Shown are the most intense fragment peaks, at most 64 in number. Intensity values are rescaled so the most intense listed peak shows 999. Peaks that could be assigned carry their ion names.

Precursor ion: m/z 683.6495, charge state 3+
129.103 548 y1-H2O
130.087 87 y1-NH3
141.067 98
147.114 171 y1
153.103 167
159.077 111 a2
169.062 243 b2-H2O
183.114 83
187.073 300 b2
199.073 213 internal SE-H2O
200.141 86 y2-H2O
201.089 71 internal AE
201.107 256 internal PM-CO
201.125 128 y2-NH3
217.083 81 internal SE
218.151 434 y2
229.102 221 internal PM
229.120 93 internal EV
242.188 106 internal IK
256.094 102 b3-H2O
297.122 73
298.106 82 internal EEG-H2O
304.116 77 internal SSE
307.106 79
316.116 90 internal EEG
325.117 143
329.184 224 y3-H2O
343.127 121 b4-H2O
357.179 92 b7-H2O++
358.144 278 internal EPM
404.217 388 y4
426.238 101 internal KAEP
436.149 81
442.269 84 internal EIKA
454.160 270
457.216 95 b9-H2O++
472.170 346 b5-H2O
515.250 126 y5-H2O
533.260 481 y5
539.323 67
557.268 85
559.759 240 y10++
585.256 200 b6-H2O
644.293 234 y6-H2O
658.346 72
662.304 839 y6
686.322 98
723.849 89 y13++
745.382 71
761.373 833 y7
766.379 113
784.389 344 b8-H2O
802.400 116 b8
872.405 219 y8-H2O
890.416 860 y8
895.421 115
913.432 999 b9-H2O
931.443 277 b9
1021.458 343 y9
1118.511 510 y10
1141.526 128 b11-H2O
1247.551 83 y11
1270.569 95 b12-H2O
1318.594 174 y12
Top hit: EGSSEIKAEPMEVEEGEAK
Confidence: 99%
Chemical formula: C84H137N21O36S | Calculated monoisotopic mass: 2047.9256 Da | Explained intensity: 88% | Protein match: SWI/SNF complex subunit SMARCC2 (LOC113499562, A0A7E5W5W6) | Residues: 756-774 | Taxon: Trichoplusia ni | Order not shown by the fragments: E1-G2, S3-I6, G16-E17

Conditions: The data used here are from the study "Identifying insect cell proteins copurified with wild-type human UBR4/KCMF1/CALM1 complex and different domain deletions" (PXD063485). Species: Trichoplusia ni. Conditions of this sample: strain: High Five cells; material: purified recombinant human UBR4/KCMF1/CALM1 complex with copurified insect proteins; extract: HisTrap affinity and size-exclusion purification. Protease for the digest: trypsin. The peptide ions were fragmented by HCD; the mass spectrometer was Orbitrap Exploris 480.